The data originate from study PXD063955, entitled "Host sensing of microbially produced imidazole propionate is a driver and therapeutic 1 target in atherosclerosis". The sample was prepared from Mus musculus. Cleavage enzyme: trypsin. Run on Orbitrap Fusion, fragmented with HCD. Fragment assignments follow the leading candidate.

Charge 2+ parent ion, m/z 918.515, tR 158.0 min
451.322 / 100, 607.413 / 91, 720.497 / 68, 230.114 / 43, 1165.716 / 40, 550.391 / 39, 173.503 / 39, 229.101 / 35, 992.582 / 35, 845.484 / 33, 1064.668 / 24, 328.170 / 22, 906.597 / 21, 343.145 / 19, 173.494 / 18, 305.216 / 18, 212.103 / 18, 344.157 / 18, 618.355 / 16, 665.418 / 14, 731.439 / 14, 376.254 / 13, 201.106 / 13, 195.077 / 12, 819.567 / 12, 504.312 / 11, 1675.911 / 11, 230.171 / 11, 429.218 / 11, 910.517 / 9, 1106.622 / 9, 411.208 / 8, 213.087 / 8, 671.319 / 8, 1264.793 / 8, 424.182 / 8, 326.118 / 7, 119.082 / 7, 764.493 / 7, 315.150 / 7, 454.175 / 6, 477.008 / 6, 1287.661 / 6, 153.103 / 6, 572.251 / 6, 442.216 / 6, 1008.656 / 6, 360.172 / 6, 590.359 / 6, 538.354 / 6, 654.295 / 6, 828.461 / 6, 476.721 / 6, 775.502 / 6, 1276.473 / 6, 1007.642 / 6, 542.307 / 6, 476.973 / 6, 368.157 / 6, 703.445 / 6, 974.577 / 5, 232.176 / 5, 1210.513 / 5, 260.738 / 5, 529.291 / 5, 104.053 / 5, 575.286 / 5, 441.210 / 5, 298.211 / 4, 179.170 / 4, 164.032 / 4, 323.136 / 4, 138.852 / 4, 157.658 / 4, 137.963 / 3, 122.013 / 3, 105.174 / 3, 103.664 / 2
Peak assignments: 451.322 (y1 +K(tmtpro)), 550.391 (y2 +V), 607.413 (y3 +G), 720.497 (y4 +L), 819.567 (y5 +V), 906.597 (y6 +S), 1007.642 (y7 +T), 1064.668 (y8 +G), 1165.716 (y9 +T), 1264.793 (y10 +V), 230.114 (b2 +TQ), 344.157 (b3 +N), 441.210 (b4 +P), 572.251 (b5 +M), 671.319 (b6 +V), 212.103 (b2-H2O), 213.087 (b2-NH3), 424.182 (b4-NH3), 654.295 (b6-NH3), 201.106 (int. PM-CO), 229.101 (int. PM), 328.170 (int. PMV), 343.145 (int. NPM), 429.218 (int. PMVT), 442.216 (int. NPMV), 104.053 (immonium M), 305.216 (intact tag)
Proposed peptide: TQNPMVTGTSVLGVK(tmtpro) (very strong)
Modifications: a TMTpro tag on K15
Chemical formula: C73[13C]7H139N19[15N]2O25S
Cleavages seen: 13 of 14
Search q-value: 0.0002
Residues the ladder does not order: T1-Q2